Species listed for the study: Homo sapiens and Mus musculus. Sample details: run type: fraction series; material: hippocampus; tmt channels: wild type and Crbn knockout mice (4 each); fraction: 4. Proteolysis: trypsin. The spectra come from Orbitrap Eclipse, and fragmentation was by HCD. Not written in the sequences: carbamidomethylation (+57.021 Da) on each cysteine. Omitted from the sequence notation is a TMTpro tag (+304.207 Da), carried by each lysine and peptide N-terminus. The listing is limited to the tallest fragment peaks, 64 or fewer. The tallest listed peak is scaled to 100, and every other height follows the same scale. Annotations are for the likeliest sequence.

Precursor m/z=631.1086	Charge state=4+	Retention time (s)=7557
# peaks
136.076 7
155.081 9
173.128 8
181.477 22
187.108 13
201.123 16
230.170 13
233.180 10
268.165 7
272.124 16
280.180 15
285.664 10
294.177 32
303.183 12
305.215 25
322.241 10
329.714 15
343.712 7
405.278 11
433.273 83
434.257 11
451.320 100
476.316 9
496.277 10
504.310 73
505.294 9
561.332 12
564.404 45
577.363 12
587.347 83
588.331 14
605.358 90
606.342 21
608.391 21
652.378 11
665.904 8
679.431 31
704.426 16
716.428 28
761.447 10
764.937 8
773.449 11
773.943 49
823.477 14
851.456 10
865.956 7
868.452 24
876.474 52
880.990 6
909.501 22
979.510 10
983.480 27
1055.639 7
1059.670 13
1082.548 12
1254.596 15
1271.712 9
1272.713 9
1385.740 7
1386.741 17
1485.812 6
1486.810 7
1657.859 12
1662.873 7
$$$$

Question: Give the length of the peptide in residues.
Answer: 18 residues.

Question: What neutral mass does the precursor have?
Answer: That works out to 2520.405 Da: (m/z − 1.00728) × 4.

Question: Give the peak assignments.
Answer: 451.320: y1 +K; 564.404: y2 +L; 679.431: y3 +D; 1059.670: y7; 608.391: y8++ +R; 665.904: y9++ +D; 716.428: y10++ +T; 773.943: y11++ +N(+0.98); 823.477: y12++ +V; 880.990: y13++ +D; 909.501: y14++ +G; 433.273: b1 +Q; 504.310: b2 +A; 605.358: b3 +T; 704.426: b4 +V; 761.447: b5 +G; 876.474: b6 +D; 979.510: b16++; 764.937: y11-H2O++; 587.347: b3-H2O; 588.331: b3-NH3; 405.278: a1; 476.316: a2; 577.363: a3; 155.081: internal PG; 173.128: internal TV-CO; 201.123: internal TV; 268.165: internal PGL; 272.124: internal VGD; 496.277: internal PGLLD; 305.215: cleaved tag

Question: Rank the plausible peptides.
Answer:
1. QATVGDVN(+0.98)TDRPGLLDLK (firm, 98%)

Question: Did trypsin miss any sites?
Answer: Count: 0.

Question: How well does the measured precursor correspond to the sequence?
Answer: The m/z should be 631.1084 in theory, so the error is +0.3 ppm.

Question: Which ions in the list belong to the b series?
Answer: b1, b2, b3, b4, b5, b6 and b16.

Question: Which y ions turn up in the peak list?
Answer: y1, y2, y3, y7, y8, y9, y10, y11, y12, y13 and y14.